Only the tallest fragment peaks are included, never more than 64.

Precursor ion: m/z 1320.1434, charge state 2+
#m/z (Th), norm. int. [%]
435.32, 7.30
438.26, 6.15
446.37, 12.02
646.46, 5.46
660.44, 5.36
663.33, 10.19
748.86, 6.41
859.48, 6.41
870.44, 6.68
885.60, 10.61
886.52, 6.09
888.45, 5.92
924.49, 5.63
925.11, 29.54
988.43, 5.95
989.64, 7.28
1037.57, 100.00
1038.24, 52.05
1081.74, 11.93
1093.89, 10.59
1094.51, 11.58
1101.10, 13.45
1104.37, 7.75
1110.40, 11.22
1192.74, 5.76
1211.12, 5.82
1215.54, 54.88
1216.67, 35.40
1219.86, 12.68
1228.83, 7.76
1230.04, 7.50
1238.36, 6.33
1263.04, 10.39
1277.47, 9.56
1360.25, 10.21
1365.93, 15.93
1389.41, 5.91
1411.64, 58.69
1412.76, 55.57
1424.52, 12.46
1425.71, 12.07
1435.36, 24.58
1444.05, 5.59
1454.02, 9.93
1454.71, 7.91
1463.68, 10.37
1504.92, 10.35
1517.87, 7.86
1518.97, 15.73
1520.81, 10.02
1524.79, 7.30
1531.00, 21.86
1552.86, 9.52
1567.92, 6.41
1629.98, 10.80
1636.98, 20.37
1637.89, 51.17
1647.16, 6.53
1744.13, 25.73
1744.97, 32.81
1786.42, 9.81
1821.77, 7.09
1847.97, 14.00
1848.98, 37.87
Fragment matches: 446.37 is y4, 660.44 is y6, 888.45 is y8, 989.64 is y9, 1215.54 is y11, 1411.64 is y13, 1636.98 is y15, 1847.97 is y17, 924.49 is y17(2+), 1037.57 is y19(2+), 1094.51 is y20(2+), 1263.04 is y23(2+), 663.33 is b6, 1424.52 is b13, 870.44 is y8-H2O, 435.32 is b4-H2O, 1216.67 is y11+i, 1412.76 is y13+i, 1425.71 is b13+i
Possible sequences:
1. DSSYIPEPNPQPVPETEVTIDPKS (confidence 99%)
Mods: none | Molecular formula: C116H179N27O43 | Calculated mass: 2638.2650 Da | Explained intensity: 43% | Backbone bonds with an ion: 12 of 23 | Protein's organism: Schizosaccharomyces pombe | Measured neutral mass: 2638.272 Da | Residues the ladder does not order: S2-Y4, P8-N9, P10-Q11, P12-V13, P14-E15, E17-V18, T19-I20, D21-S24

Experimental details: Organism: Schizosaccharomyces pombe OY26. Experimental condition: strain: oy26; material: whole cell lysate; extract: in-gel digest with AspN. Proteolytic enzyme: Asp-N. The spectra come from LTQ Orbitrap Elite, and fragmentation was by CID. MS2 resolution: low (0.5 m/z tolerance).